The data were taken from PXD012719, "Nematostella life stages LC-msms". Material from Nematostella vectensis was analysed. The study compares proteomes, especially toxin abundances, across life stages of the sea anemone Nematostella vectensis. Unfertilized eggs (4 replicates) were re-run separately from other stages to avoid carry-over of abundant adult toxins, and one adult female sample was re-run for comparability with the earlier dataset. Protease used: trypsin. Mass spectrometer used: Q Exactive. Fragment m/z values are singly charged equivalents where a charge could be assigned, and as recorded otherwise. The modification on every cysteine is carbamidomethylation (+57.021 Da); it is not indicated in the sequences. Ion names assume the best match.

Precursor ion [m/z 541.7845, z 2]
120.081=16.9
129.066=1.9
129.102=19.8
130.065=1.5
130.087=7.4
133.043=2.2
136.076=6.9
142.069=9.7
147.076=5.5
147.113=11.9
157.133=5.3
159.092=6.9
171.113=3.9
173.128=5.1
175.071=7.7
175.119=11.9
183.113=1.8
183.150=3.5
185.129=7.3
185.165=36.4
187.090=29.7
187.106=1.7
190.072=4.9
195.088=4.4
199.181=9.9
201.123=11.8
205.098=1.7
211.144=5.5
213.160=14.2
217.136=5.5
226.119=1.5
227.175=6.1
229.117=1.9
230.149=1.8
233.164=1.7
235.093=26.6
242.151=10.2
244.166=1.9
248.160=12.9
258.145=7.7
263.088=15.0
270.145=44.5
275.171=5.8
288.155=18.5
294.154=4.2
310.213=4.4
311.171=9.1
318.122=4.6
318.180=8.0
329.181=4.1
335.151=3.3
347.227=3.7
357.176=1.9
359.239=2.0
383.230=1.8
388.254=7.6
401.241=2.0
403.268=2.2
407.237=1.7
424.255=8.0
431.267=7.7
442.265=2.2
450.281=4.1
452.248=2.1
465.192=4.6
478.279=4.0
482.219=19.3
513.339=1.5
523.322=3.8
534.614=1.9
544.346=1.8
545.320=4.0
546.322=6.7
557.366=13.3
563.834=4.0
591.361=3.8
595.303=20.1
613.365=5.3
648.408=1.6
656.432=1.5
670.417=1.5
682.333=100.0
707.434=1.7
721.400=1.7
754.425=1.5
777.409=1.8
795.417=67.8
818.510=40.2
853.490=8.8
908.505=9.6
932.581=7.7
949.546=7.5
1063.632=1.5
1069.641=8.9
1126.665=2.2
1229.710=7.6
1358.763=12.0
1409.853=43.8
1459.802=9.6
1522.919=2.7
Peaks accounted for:
- F immonium, 120.081
- C(cam) immonium, 133.043
- a2, 147.076
- b2, 175.071
- y1, 175.119
- b3-H2O, 270.145
- b3, 288.155
- y2-NH3, 318.122
- y2, 335.151
- b4-H2O, 383.230
- b4, 401.241
- y3-NH3, 465.192
- y3, 482.219
- y4, 595.303
- y5, 682.333
- y6-H2O, 777.409
- y6, 795.417
- y7, 908.505
Call: SSILSIFCR - 0.99
Chemical formula: C47H79N13O14S; Theoretical neutral mass: 1081.5590 Da; Error: -4.2 ppm; Matched intensity: 36%; Backbone bonds with an ion: 7 of 8; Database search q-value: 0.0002; From protein: Aminopeptidase (NEMVEDRAFT_v1g179195, A7RL33); Species: Nematostella vectensis; Residues whose order the peaks leave open: none